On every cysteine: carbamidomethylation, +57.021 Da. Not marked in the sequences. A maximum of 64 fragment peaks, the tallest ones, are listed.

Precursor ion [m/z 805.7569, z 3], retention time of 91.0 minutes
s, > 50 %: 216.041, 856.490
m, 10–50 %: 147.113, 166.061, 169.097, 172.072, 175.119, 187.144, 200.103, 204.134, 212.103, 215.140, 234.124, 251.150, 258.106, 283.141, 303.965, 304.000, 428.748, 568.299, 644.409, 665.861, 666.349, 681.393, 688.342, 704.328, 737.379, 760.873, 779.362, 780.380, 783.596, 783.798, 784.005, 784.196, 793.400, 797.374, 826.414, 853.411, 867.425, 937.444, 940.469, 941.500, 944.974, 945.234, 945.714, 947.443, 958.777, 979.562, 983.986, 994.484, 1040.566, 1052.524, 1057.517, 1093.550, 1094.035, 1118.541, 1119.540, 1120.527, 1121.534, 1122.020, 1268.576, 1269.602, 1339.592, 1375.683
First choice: LPQGSVVPYVPNAVEQAGEAVYK - fairly high
Calculated mass: 2414.2482 Da
Precursor mass error: +0.3 ppm
Matched intensity: 17%
Taxon: Bos taurus
Order not fixed by the main ion series: L1-V7, P8-Y9, P11-A13, E15-Q16, G18-Y22
Peak annotations: y1 at 147.11, y6 at 666.35, y7 at 737.38, y9 at 994.48, y10 at 1093.55, y13 at 1375.68, y13++ at 688.34, b7 at 681.39, b9 at 941.50, b10 at 1040.57

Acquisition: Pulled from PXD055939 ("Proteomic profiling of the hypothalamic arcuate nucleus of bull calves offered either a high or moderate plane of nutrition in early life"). The sample derives from Bos taurus. For digestion, trypsin was used. Which instrument and fragmentation? Q Exactive HF and HCD.